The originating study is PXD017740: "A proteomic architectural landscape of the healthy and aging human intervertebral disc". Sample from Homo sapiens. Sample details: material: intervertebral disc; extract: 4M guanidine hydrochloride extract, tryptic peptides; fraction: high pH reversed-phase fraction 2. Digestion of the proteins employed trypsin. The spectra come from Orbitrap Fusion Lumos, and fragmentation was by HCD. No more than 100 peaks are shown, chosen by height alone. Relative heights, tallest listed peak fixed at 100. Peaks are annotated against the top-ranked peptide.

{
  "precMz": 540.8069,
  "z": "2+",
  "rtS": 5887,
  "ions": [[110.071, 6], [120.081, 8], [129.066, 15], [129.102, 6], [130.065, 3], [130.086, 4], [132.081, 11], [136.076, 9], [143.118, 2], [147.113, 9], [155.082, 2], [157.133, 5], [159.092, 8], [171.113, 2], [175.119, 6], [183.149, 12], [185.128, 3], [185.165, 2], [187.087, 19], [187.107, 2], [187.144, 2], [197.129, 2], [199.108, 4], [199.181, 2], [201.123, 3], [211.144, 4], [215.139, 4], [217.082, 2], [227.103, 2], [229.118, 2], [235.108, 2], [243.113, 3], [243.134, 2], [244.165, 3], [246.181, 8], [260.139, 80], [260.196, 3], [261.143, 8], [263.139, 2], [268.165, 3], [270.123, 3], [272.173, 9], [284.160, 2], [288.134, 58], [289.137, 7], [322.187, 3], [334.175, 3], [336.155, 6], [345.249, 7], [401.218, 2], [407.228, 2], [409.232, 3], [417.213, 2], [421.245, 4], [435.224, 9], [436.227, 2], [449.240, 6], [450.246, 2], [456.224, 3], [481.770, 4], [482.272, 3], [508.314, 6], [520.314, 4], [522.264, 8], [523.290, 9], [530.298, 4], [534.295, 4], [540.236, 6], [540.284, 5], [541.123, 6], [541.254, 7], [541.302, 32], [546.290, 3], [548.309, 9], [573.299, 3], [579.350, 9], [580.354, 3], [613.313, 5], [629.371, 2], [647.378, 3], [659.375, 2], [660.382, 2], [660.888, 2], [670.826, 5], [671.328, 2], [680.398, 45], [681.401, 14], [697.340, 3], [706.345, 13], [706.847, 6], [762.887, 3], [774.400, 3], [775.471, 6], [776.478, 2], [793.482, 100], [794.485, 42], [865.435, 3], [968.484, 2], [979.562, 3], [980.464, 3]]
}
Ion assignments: 147.113 (y1), 246.181 (y2), 345.249 (y3), 508.314 (y4), 579.350 (y5), 680.398 (y6), 793.482 (y7), 979.562 (y8), 288.134 (b2), 401.218 (b3), 573.299 (b5), 129.102 (y1-H2O), 130.086 (y1-NH3), 775.471 (y7-H2O), 481.770 (y8-NH3(2+)), 270.123 (b2-H2O), 260.139 (a2), 187.144 (int LT-CO), 197.129 (int LT-H2O), 215.139 (int LT), 235.108 (int AY), 263.139 (int YV), 334.175 (int AYV), 336.155 (int TAY), 435.224 (int TAYV), 449.240 (int LTAY), 136.076 (Imm-Y), 159.092 (Imm-W), 261.143 (a2 iso1), 289.137 (b2 iso1), 436.227 (int TAYV iso1), 450.246 (int LTAY iso1), 482.272 (y8-NH3(2+) iso1), 580.354 (y5 iso1), 681.401 (y6 iso1), 776.478 (y7-H2O iso1), 794.485 (y7 iso1)
Matches:
1) TWLTAYVVK, high
PTMs: none
Calculated monoisotopic mass: 1079.6015 Da
Precursor mass error: -2.1 ppm
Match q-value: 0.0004
Order not shown by the fragments: none